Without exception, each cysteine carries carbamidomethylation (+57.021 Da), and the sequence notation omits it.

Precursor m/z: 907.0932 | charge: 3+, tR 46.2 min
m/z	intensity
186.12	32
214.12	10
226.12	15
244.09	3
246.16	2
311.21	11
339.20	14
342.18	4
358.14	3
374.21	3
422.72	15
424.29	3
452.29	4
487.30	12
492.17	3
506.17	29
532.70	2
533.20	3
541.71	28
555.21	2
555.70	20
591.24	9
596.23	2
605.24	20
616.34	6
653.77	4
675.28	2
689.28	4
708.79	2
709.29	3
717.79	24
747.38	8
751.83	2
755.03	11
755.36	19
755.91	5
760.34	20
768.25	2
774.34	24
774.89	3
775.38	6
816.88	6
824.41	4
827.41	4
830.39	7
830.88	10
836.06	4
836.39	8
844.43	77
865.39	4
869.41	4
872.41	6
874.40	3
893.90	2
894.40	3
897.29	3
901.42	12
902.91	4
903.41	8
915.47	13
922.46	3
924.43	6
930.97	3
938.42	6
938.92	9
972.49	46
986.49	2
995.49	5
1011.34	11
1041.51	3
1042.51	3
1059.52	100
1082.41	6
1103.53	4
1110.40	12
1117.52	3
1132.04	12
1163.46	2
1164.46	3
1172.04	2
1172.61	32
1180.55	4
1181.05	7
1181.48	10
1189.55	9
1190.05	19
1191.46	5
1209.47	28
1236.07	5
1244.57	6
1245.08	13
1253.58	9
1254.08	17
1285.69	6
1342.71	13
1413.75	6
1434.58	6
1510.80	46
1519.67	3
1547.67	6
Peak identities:
ion	m/z
a(2)	186.12
b(2)	214.12
internal PAG	226.12
internal QD	244.09
y(2)	246.16
internal PAGL	339.20
b(3)	342.18
internal PME	358.14
y(3)	374.21
y(7)^2+	422.72
internal PAGLI	452.29
y(4)	487.30
y(5)	616.34
y(6)	747.38
y(15)^2+	755.91
b(7)	768.25
y(7)-17	827.41
y(24)^3+	836.06
y(24)^3+ isotope	836.39
y(7)	844.43
b(8)	897.29
precursor-17^3+	901.42
y(8)	915.47
y(9)	972.49
b(9)	1011.34
y(10)-18	1041.51
y(10)-17	1042.51
y(10)	1059.52
a(10)	1082.41
y(21)^2+	1103.53
b(10)	1110.40
y(22)^2+	1132.04
y(11)	1172.61
y(23)-18^2+	1180.55
y(23)-17^2+	1181.05
y(23)^2+	1189.55
y(23)^2+ isotope	1190.05
b(11)-18	1191.46
b(11)	1209.47
y(24)-18^2+	1244.57
y(24)-17^2+	1245.08
y(24)^2+	1253.58
y(24)^2+ isotope	1254.08
y(12)	1285.69
y(13)	1342.71
y(14)	1413.75
b(14)	1434.58
y(15)	1510.80
a(15)	1519.67
b(15)	1547.67
Best hit: NVQDGSEENVVPAGLISGAPMELQAR plus a calcium ion in place of two protons (+37.947 Da), site not determined, probable
Organism: Chaetomium thermophilum

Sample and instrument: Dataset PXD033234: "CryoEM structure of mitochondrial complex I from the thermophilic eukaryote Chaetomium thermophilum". The sample derives from Thermochaetoides thermophila. The sample: material: purified mitochondrial complex I. Digest: trypsin. For these measurements the instrument was Orbitrap Fusion Lumos and fragmentation was done by HCD.